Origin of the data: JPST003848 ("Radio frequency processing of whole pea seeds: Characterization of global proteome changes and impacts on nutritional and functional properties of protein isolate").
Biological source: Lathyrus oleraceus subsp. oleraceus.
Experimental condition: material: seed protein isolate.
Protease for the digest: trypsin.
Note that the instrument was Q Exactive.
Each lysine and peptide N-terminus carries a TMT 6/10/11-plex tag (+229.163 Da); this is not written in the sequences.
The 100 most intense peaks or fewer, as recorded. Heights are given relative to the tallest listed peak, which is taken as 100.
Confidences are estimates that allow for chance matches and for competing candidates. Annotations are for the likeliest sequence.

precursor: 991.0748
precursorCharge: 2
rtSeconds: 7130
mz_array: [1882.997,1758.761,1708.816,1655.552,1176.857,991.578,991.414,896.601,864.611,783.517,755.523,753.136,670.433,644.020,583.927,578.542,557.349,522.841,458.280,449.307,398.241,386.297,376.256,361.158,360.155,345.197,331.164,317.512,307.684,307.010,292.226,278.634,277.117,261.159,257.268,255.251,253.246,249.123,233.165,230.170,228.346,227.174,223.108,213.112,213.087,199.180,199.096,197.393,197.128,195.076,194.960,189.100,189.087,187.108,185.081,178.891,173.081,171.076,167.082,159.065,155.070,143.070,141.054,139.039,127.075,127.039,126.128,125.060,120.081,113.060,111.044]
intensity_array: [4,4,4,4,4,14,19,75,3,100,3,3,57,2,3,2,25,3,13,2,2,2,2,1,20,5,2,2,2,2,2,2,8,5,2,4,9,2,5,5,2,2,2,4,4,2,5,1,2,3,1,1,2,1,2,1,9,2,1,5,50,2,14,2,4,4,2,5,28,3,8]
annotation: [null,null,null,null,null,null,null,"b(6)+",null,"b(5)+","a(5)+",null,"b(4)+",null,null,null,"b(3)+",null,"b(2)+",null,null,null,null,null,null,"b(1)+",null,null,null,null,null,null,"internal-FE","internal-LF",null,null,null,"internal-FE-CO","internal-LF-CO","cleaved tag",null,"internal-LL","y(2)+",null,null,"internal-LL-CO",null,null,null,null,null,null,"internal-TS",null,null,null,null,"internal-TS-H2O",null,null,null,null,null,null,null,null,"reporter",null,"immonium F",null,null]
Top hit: DLVLLLFETALLTSGF - 65%